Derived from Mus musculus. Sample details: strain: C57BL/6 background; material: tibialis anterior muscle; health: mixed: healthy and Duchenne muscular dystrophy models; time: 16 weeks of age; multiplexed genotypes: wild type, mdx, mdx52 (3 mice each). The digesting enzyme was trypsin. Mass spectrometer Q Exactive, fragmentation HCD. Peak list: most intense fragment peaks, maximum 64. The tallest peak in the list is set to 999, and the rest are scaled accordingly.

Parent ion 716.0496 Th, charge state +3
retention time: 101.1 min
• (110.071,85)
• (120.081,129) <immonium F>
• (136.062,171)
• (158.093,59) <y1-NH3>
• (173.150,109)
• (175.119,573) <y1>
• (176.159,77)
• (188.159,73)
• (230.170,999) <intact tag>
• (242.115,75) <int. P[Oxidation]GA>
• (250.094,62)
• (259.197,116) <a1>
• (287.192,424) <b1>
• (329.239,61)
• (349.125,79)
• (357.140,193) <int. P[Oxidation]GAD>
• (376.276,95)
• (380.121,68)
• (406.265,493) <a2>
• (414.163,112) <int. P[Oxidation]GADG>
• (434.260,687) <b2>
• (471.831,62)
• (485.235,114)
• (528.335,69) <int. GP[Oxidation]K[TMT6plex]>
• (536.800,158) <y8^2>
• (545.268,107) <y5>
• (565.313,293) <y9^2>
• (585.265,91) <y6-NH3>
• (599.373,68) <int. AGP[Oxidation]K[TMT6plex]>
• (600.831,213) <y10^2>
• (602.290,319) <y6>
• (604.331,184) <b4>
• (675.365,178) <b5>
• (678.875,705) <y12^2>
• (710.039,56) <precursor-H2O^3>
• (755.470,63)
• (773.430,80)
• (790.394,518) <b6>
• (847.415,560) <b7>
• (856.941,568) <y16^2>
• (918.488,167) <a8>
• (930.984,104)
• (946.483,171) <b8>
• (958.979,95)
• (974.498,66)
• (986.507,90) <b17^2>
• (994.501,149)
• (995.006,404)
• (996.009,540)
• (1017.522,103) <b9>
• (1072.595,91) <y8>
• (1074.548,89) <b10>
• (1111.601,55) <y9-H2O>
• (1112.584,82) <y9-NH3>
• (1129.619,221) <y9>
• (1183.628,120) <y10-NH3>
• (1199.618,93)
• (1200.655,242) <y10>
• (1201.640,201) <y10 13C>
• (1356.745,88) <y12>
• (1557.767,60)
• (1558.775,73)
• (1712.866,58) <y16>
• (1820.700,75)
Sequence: [TMT6plex]-GFP[Oxidation]GADGVAGP[Oxidation]K[TMT6plex]GPSGER
Confidence in the match: moderate, 75%
Observed mass: 2145.127 Da